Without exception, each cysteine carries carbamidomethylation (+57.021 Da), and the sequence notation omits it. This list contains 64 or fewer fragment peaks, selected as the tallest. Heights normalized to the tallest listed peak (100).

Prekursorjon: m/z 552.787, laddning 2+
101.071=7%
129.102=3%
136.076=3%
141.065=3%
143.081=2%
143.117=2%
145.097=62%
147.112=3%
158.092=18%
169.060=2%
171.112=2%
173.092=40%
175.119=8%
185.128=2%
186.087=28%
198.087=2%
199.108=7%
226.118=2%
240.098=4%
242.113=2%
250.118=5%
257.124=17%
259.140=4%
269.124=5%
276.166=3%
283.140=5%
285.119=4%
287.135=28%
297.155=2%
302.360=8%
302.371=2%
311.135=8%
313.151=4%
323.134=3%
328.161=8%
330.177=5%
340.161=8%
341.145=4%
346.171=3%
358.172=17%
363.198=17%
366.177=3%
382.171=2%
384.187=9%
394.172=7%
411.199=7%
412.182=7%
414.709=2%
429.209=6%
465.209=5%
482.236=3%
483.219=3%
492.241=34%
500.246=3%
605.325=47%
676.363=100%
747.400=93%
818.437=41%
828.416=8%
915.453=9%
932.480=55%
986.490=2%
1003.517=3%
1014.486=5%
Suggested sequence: TANAAAIESTR
Probability: 0.99
Runners-up: nothing close
Modifications: none
Calculated monoisotopic mass: 1103.5571 Da
Intensity explained: 85%
Bond coverage: 10 of 10
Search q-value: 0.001
Precursor neutral mass: 1103.559 Da
Ions assigned:
676.363: y6
747.400: y7
145.097: a2
932.480: y9
605.325: y5
818.437: y8
173.092: b2
492.241: y4
186.087: internal-AN
287.135: b3
158.092: y1-NH3
363.198: y3
257.124: internal-ANA
358.172: b4
915.453: y9-NH3
175.119: y1
340.161: b4-H2O
328.161: internal-ANAA
411.199: b5-H2O
412.182: b5-NH3
429.209: b5
330.177: a4
269.124: b3-H2O
259.140: a3
341.145: b4-NH3
482.236: b6-H2O
483.219: b6-NH3
276.166: y2
500.246: b6
1003.517: y10
346.171: y3-NH3
986.490: y10-NH3
185.128: internal-AI
143.081: internal-AA

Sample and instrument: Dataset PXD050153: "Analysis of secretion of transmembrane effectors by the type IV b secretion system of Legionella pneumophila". The sample derives from Legionella pneumophila. Protease: trypsin. Spectra were recorded on Q Exactive using HCD fragmentation.